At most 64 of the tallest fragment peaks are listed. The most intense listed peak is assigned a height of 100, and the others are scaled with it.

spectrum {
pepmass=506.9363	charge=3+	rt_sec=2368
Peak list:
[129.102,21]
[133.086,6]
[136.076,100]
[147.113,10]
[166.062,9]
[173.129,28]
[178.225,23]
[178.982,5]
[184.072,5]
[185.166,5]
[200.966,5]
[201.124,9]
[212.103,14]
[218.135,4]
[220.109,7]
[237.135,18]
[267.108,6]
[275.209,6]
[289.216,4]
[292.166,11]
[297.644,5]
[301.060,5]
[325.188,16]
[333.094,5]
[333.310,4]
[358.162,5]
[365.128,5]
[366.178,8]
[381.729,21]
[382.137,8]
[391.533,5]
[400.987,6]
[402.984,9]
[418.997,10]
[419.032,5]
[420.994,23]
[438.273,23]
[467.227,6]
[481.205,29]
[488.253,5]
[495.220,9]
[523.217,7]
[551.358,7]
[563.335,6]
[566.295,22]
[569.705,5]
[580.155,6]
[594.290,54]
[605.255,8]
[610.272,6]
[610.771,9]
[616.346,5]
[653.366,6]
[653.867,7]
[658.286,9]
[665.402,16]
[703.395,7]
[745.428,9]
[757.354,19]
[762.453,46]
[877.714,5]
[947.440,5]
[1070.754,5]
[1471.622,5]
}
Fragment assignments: 147.113 is y1+; 275.209 is y2+; 438.273 is y3+; 551.358 is y4+; 665.402 is y5+; 762.453 is y6+; 381.729 is y6++; 237.135 is b2+; 366.178 is b3+; 481.205 is b4+; 594.290 is b5+; 757.354 is b6+; 129.102 is y1-H2O+; 745.428 is y6-NH3+; 566.295 is a5+; 212.103 is int PN; 267.108 is int HE; 292.166 is int YK; 325.188 is int PNI; 358.162 is int EDI; 382.137 is int HED; 488.253 is int IYPN; 495.220 is int HEDI; 616.346 is int PNIYK; 136.076 is immonium Y
Candidate sequences:
  VHEDIYPNIYKK: secure
Molecular formula: C71H107N17O20 | Monoisotopic mass: 1517.7878 Da | Precursor error: -0.5 ppm | Explained intensity: 62% | Bond coverage: 10 of 11 | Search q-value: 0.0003 | Species: Plasmodium berghei | Neutral mass: 1517.787 Da

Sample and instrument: Biological source: Plasmodium berghei ANKA. Proteins separated by SDS-PAGE, 180-220 kDa band excised, in-gel trypsin digestion, TiO2 then Fe-NTA phosphopeptide enrichment; nanoLC C18 90 min gradient, Orbitrap Fusion Lumos DDA with HCD. Sample conditions: strain: ANKA. Proteins were proteolysed with trypsin. Source instrument: Orbitrap Fusion Lumos.